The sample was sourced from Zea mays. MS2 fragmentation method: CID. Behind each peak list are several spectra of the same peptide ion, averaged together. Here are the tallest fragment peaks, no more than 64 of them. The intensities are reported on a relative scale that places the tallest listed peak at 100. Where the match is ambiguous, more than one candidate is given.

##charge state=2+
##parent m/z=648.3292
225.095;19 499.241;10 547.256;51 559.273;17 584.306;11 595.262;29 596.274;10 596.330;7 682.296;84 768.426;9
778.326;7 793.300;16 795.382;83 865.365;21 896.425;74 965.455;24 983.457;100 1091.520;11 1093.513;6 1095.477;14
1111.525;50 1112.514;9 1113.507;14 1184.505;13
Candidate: ALQSTISSMETK [99%]
Modified residues: none
Bonds covered: 6 of 11
Fragment ions: 547.26 is y10-H2O²⁺, 595.26 is y5, 596.27 is y5 iso1, 596.33 is b6-H2O, 682.30 is y6, 795.38 is y7, 896.43 is y8, 965.46 is y9-H2O, 983.46 is y9, 1093.51 is y10-H2O, 1111.53 is y10, 1112.51 is y10 iso1